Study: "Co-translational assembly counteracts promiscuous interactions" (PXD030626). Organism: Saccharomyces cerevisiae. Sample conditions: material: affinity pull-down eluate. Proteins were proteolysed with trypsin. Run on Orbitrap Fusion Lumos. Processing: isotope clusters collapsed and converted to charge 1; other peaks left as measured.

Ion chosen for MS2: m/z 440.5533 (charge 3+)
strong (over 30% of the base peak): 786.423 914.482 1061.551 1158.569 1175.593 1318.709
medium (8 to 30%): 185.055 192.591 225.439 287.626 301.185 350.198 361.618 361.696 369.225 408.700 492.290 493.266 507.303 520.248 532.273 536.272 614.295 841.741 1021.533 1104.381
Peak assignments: 369.225 -> y3 +PPR, 350.198 -> y6^2+ +SSR, 786.423 -> y7 +S, 914.482 -> y8 +Q, 1061.551 -> y9 +F, 1175.593 -> y10 +N, 1158.569 -> y10-NH3
Candidate sequences:
1. GSNFQSSSRPPR (prob. 99%)
Molecular formula: C54H86N20O19
Calculated mass: 1318.6378 Da
Matched intensity: 60%
Order not fixed by the main ion series: G1-S2, S7-R9, P10-R12